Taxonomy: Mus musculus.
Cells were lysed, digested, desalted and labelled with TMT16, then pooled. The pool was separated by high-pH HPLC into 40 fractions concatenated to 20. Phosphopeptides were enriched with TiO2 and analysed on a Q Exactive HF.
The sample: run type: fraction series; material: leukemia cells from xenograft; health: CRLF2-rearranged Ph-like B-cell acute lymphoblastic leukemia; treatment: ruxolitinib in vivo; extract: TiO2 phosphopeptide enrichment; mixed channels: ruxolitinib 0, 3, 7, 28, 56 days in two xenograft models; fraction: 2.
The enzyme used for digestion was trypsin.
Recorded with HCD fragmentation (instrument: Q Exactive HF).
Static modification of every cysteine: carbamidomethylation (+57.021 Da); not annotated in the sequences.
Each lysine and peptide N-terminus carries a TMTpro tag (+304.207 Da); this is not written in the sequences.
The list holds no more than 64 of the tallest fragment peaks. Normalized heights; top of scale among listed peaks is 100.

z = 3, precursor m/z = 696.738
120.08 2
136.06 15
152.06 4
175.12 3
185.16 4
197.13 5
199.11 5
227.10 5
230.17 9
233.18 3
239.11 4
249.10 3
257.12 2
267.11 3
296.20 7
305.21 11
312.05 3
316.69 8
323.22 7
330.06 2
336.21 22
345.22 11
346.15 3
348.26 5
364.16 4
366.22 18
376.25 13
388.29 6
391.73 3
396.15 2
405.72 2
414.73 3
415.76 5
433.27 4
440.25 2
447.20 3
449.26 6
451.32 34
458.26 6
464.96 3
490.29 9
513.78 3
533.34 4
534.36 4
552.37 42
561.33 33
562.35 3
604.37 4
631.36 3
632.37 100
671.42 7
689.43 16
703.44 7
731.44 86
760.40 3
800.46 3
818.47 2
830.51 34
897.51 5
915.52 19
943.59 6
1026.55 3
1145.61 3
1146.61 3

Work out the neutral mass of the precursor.
That works out to 2087.192 Da: (m/z − 1.00728) × 3.

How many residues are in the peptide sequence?
15 residues.

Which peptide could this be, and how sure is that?
#1 AAGAAAIITEPEHTK (confidence 0.99)

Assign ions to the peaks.
552.37 y2, 830.51 b7, 451.32 y1, 336.21 y3-H2O++, 915.52 y5, 689.43 y3, 376.25 b1, 345.22 y3++, 305.21 tag ion, 671.42 y3-H2O, 943.59 b8, 458.26 y5++, 449.26 y5-H2O++, 897.51 y5-H2O, 348.26 a1, 534.36 y2-H2O, 364.16 int. PEH, 1146.61 y7 M+1, 1026.55 y6-H2O, 1145.61 y7, 800.46 y4-H2O, 513.78 y6-H2O++, 346.15 int. PEH-H2O, 818.47 y4

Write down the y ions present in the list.
y1, y2, y3, y4, y5 and y7.

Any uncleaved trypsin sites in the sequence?
None.

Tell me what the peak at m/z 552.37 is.
m/z 552.37 corresponds to y2, i.e. the last 2 residues (TK), charge 1+.